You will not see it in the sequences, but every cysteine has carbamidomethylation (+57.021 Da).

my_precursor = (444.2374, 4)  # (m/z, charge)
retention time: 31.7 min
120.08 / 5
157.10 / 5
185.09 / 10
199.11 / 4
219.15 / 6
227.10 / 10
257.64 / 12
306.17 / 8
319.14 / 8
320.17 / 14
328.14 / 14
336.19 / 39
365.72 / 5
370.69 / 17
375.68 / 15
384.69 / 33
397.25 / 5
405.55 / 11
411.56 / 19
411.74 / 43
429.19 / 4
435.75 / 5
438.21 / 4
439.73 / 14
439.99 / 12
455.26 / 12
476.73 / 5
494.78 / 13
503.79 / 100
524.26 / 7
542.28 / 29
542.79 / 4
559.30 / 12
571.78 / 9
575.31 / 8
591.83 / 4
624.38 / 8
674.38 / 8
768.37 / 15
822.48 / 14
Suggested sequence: GFHSLPEPSPTGAVIHK
Conf.: secure, 99%
Theoretical neutral mass: 1772.9210 Da
Precursor error: -0.3 ppm
Bonds covered: 8 of 16
Measured neutral mass: 1772.920 Da
Order not fixed by the main ion series: G1-S4, P10-T11, G12-V14, I15-K17
Annotation: 397.25 = y3 | 624.38 = y6 | 822.48 = y8 | 411.74 = y8++ | 455.26 = y9++ | 503.79 = y10++ | 336.19 = y10+++ | 411.56 = y12+++ | 429.19 = b4 | 542.28 = b5 | 320.17 = b6++ | 768.37 = b7 | 384.69 = b7++ | 476.73 = b9++ | 494.78 = y10-H2O++ | 559.30 = y11-H2O++ | 524.26 = b5-H2O | 375.68 = b7-H2O++ | 439.73 = precursor-H2O++++ | 157.10 = int. PS-CO | 185.09 = int. PS | 199.11 = int. PT | 227.10 = int. PE | 120.08 = imm F | 439.99 = precursor-H2O++++ 13C

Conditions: Conditions of this sample: run type: standard. Fragmentation was done with HCD. The peptides are synthetic standards.